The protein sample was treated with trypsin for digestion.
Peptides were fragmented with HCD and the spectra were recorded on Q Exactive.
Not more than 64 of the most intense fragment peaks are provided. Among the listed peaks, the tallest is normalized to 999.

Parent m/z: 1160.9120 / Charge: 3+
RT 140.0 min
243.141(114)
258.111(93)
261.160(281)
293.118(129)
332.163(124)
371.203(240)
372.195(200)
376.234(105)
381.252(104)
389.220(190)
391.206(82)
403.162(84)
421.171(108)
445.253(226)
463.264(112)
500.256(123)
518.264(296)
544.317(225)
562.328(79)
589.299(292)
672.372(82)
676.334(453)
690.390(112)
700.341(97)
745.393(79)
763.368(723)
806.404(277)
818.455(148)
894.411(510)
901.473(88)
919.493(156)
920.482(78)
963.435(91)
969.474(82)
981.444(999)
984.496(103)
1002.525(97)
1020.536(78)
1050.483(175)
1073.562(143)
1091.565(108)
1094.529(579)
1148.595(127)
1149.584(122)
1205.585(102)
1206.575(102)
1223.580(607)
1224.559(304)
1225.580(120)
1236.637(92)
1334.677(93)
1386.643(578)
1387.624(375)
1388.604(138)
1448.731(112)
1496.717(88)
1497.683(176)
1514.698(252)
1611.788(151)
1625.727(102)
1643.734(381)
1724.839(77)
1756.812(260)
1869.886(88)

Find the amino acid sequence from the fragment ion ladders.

The 3+ precursor at m/z 1160.9120 corresponds to a neutral mass of 3479.714 Da.

y ions, from the C-terminus, starting at water plus a proton (19.018):
y2 261.160: +242.142 = a gap that may be E + L/I, or K + N (this step gives no order)
y3 389.220: +128.060 = Q
y4 518.264: +129.044 = E
y5 589.299: +71.035 = A
y6 676.334: +87.035 = S
y7 763.368: +87.034 = S
y8 894.411: +131.043 = M
y9 981.444: +87.033 = S
y10 1094.529: +113.085 = L/I
y11 1223.580: +129.051 = E
y12 1386.643: +163.063 = Y
y13 1514.698: +128.055 = Q
y14 1643.734: +129.036 = E
y15 1756.812: +113.078 = L/I
y16 1869.886: +113.074 = L/I
Difference between MH+ and the last y ion: 1610.84 = an unresolved gap

b ladder, read from the N-terminal end, beginning with a proton (1.007):
b(n) 376.234: +375.227 = an unresolved gap
b(n) 463.264: +87.030 = S
b(n) 562.328: +99.064 = V
b(n) 690.390: +128.062 = a gap that may be Q, or A + G (this step gives no order)
b(n) 818.455: +128.065 = Q
b(n) 919.493: +101.038 = T
b(n) 1020.536: +101.043 = T
b(n) 1091.565: +71.029 = A
b(n) 1148.595: +57.030 = G
b(n) 1334.677: +186.082 = W
b(n) 1448.731: +114.054 = N
b(n) 1611.788: +163.057 = Y

Reading, N- to C-terminus: (375.227 Da)SV(128.062 Da)QTTAGWNYLLEQYELSMSSAEQ(242.142 Da) (unresolved stretches are given as masses). Mass does not tell L from I, so L stands for either.

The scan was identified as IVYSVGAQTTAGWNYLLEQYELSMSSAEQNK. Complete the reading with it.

375.227 = IVY (calculated 375.216)
128.062 = GA (calculated 128.059)
242.142 = NK (calculated 242.138)
Calculated mass 3479.656 Da; observed 3479.714 Da.

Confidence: 0.99
Fragment assignments: internal EQ 258.111; y2 261.160; internal YE 293.118; y3-NH3 372.195; b3 376.234; y3 389.220; b4-H2O 445.253; b4 463.264; y4-H2O 500.256; y4 518.264; b5-H2O 544.317; b5 562.328; y5 589.299; b7-H2O 672.372; y6 676.334; b7 690.390; y7 763.368; b8 818.455; y8 894.411; b9-H2O 901.473; b9 919.493; y9-H2O 963.435; y9 981.444; b10-H2O 1002.525; b10 1020.536; b11-H2O 1073.562; b11 1091.565; y10 1094.529; b12 1148.595; y11 1223.580; b13 1334.677; y12 1386.643; y24-NH3++ 1387.624; b14 1448.731; y13-NH3 1497.683; y13 1514.698; b15 1611.788; y14-H2O 1625.727; y14 1643.734; b16 1724.839; y15 1756.812; y16 1869.886